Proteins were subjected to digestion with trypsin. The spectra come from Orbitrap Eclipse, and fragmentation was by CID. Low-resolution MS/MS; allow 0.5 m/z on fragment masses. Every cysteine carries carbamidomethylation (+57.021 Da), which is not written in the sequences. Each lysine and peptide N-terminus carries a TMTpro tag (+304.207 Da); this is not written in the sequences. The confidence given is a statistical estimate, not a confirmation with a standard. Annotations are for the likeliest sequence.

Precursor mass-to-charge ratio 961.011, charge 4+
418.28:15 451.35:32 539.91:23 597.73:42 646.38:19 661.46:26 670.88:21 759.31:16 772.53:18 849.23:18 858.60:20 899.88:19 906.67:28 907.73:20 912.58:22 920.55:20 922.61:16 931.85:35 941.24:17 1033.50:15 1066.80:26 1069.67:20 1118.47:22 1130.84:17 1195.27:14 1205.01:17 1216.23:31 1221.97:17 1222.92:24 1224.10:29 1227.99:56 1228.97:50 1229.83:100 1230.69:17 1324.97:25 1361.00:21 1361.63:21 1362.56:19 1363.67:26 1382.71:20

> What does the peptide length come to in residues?
23 residues.

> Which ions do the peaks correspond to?
451.35 is y1 +K, 858.60 is y4 +PFY, 661.46 is y7²⁺ +RFC, 849.23 is y10²⁺ +PYD, 899.88 is y11²⁺ +T, 1066.80 is y14²⁺ +NGY, 1130.84 is y15²⁺ +Q, 1324.97 is y18²⁺ +FLQ, 418.28 is b1 +L, 539.91 is b4²⁺ +IKD, 597.73 is b5²⁺ +D, 670.88 is b6²⁺ +F, 912.58 is b10²⁺, 941.24 is b11²⁺ +G

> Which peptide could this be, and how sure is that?
* LIKDDFLQQNGYTPYDRFCPFYK 0.99

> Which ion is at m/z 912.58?
At m/z 912.58 the ion is b10²⁺, which denotes the first 10 residues (LIKDDFLQQN), charge 2+.

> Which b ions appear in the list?
b1, b4, b5, b6, b10 and b11.

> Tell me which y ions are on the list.
y1, y4, y7, y10, y11, y14, y15 and y18.

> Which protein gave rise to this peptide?
V-type proton ATPase catalytic subunit A (ATP6V1A, P38606), residues 514 to 536.